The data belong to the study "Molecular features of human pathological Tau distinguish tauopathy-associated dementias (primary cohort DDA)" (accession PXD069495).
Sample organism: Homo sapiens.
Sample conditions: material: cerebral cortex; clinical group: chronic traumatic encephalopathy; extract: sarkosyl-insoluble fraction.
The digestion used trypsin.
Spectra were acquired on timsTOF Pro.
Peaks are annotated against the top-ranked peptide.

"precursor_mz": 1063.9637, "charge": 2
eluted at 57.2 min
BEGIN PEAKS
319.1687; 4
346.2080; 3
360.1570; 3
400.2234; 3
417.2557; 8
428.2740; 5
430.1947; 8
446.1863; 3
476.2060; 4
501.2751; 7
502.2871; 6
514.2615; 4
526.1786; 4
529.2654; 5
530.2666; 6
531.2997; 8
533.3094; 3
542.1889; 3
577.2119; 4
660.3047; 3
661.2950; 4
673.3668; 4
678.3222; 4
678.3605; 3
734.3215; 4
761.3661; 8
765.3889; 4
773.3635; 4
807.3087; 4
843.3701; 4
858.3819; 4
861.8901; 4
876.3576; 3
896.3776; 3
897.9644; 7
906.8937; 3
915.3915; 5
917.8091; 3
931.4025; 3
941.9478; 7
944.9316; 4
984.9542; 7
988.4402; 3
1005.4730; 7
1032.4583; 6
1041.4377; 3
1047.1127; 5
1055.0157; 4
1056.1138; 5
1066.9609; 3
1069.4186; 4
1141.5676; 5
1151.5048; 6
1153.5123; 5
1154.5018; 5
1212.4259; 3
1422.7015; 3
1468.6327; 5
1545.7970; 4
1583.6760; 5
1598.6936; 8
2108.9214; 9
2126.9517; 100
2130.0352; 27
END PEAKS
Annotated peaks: y3 346.2080, y4-NH3 400.2234, b4 430.1947, y5-NH3 514.2615, b5 529.2654, b6 660.3047, y6-NH3 661.2950, y6 678.3222, y12++ 734.3215, y9-NH3 988.4402, y9 1005.4730, y13 1598.6936
ID: SVNEVMEWM[Oxidation]NNVM[Oxidation]NAQAK
Confidence: 85%
Elemental formula: C87H139N25O31S3
Precursor error: -4.8 ppm
Backbone bonds with an ion: 6 of 17
Source protein: Heat shock protein 105 kDa (HSPH1, Q92598)
Measured neutral mass: 2125.913 Da